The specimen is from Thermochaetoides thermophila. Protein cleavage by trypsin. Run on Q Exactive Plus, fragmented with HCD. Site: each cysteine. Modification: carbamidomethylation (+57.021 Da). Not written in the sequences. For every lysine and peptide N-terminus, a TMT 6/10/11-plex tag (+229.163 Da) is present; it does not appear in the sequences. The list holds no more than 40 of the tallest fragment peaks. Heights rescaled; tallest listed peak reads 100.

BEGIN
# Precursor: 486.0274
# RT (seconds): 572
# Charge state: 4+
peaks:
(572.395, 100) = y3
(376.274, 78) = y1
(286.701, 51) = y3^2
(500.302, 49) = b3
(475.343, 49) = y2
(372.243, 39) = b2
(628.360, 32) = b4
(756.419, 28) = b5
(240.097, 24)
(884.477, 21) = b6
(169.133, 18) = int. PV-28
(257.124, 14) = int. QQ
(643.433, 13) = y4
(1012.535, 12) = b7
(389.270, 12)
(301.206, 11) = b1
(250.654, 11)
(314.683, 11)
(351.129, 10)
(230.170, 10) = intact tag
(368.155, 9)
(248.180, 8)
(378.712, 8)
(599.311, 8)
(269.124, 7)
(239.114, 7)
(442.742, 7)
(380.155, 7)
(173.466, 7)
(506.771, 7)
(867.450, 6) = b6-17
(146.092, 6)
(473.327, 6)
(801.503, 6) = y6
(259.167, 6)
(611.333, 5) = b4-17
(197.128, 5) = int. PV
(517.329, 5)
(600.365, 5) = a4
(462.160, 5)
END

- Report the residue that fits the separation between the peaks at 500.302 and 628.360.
  Measured gap 128.058 versus residue mass 128.059: a match to glutamine (Q).

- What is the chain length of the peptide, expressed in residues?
  Its length is 14 residues.

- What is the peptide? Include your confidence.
  AAQQQQQQGTAPVK (0.99)

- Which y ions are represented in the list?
  y1, y2, y3, y4 and y6.

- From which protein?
  ATP synthase F(0) complex subunit e, mitochondrial (CTHT_0056980, G0SCF0, Chaetomium thermophilum), residues 62 to 75.